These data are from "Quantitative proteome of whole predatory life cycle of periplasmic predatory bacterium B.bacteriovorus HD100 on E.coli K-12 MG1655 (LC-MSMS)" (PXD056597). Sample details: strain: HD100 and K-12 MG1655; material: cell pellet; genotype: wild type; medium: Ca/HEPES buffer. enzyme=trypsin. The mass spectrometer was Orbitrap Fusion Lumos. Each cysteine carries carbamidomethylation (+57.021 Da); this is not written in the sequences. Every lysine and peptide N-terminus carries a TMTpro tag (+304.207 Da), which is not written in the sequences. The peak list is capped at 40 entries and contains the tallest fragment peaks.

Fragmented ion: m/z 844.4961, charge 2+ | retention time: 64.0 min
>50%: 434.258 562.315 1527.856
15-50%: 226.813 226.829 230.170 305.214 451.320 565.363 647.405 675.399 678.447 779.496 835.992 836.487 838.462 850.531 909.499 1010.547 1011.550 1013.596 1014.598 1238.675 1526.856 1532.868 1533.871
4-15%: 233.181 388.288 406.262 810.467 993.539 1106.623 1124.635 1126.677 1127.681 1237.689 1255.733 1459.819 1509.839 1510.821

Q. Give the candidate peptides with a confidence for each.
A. EQLYATLNK
How sure: 99%

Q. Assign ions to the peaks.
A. 305.214 -> tag ion; 406.262 -> a1; 434.258 -> b1; 451.320 -> y1; 562.315 -> b2; 565.363 -> y2; 647.405 -> a3; 675.399 -> b3; 678.447 -> y3; 779.496 -> y4; 810.467 -> a4; 835.992 -> prec-NH3^2; 838.462 -> b4; 850.531 -> y5; 909.499 -> b5; 1010.547 -> b6; 1013.596 -> y6; 1014.598 -> y6 M+1; 1126.677 -> y7; 1127.681 -> y7 M+1